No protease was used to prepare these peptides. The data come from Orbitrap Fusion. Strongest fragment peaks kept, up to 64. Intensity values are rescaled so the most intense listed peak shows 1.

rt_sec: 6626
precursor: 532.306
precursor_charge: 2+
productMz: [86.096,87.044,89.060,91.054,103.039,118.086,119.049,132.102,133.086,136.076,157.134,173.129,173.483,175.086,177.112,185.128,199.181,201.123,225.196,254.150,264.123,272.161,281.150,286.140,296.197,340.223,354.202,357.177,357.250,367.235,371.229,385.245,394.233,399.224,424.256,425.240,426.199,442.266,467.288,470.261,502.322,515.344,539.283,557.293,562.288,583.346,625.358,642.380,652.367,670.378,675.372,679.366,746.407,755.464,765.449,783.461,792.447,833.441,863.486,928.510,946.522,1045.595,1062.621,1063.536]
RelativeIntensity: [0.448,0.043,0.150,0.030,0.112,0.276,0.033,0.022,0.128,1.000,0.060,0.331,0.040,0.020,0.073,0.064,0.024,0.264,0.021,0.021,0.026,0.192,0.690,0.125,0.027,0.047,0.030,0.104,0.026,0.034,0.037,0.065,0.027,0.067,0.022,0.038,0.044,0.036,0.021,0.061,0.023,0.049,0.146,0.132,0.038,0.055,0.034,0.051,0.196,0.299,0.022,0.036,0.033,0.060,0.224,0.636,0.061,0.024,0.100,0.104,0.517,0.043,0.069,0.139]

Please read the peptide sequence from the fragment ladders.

The precursor ion at m/z 532.306 carries charge 2+, so its neutral mass is 1062.597 Da.

From the C-terminus, the y series, with water plus one proton (19.018) as its origin:
y1 118.086: +99.068 = V
y2 281.150: +163.064 = Y
y3 394.233: +113.083 = L/I
y 679.366: +285.133 = possibly E + R, or V + W (order not shown)
y 792.447: +113.081 = L/I
y 863.486: +71.039 = A
From the end of the y ladder to the whole peptide (MH+): 200.12 = possibly L/I + S, or T + V (order not shown)

b-ion series, N-terminus onward, starting at 1.007 (a proton):
b2 201.123: +200.116 = possibly L/I + S, or T + V (order not shown)
b3 272.161: +71.038 = A
b4 385.245: +113.084 = L/I
b5 442.266: +57.021 = G
b6 557.293: +115.027 = D
b7 670.378: +113.085 = L/I
b8 783.461: +113.083 = L/I
b9 946.522: +163.061 = Y
Between the last b ion and the whole peptide (MH+ - H2O): 99.07 = V

These steps get as far as {200.116}ALGDLLYV, leaving the gaps open. L is written for L/I.

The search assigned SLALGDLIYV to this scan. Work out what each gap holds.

The gap of 200.116 is SL, calculated 200.116.
Whole peptide: calculated 1062.596 Da, measured 1062.597.

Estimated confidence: 0.99
Ions assigned: 136.076 -> immonium Y; 281.150 -> y2; 783.461 -> b8; 946.522 -> b9; 86.096 -> immonium L/I; 173.129 -> a2; 670.378 -> b7; 118.086 -> y1; 201.123 -> b2; 765.449 -> b8-H2O; 652.367 -> b7-H2O; 272.161 -> b3; 539.283 -> b6-H2O; 557.293 -> b6; 286.140 -> LGD internal; 357.177 -> ALGD internal; 928.510 -> b9-H2O; 863.486 -> y8; 399.224 -> LGDL internal; 385.245 -> b4; 185.128 -> LA internal; 792.447 -> y7; 755.464 -> a8; 157.134 -> LA-CO internal; 642.380 -> a7; 442.266 -> b5; 679.366 -> y6; 367.235 -> b4-H2O; 394.233 -> y3; 357.250 -> a4; 424.256 -> b5-H2O; 254.150 -> b3-H2O